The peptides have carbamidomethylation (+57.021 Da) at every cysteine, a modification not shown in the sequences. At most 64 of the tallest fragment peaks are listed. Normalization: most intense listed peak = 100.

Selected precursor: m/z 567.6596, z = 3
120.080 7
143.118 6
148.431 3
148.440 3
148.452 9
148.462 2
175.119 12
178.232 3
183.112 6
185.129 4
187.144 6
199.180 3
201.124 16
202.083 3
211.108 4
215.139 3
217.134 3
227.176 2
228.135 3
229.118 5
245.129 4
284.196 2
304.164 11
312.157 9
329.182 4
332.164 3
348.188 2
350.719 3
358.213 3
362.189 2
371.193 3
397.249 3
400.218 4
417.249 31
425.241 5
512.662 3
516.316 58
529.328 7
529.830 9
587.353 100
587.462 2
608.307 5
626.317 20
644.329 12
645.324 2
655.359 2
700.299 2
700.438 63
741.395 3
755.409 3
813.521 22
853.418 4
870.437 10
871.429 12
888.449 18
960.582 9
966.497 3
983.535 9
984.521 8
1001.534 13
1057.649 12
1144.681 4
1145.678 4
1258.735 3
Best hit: EVTLNSPFLLAVLER - 99%
Chemical formula: C78H129N19O23 | Theoretical neutral mass: 1699.9509 Da | Explained intensity: 88% | Precursor neutral mass: 1699.957 Da
Identified fragments: 587.353 = y(5), 700.438 = y(6), 516.316 = y(4), 417.249 = y(3), 813.521 = y(7), 626.317 = b(6)-H2O, 888.449 = b(8), 201.124 = a(2), 1001.534 = b(9), 644.329 = b(6), 1057.649 = y(9), 871.429 = b(8)-NH3, 175.119 = y(1), 304.164 = y(2), 870.437 = b(8)-H2O, 960.582 = y(8), 529.830 = y(9)++ 13C, 312.157 = b(3)-H2O, 983.535 = b(9)-H2O, 984.521 = b(9)-NH3, 529.328 = y(9)++, 120.080 = immonium F, 187.144 = internal TL-CO, 229.118 = b(2), 425.241 = b(4)-H2O, 185.129 = internal LA, 245.129 = internal PF, 329.182 = internal TLN, 400.218 = y(3)-NH3, 211.108 = b(2)-H2O, 1145.678 = y(10) 13C, 1144.681 = y(10), 202.083 = internal NS, 199.180 = internal LL-CO, 350.719 = y(6)++, 217.134 = internal PF-CO, 332.164 = internal SPF, 1258.735 = y(11), 228.135 = internal LN, 215.139 = internal TL, 358.213 = internal PFL, 227.176 = internal LL, 284.196 = internal LAV

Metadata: The peptides come from proteins digested with trypsin. Run on Orbitrap Fusion Lumos, fragmented with HCD.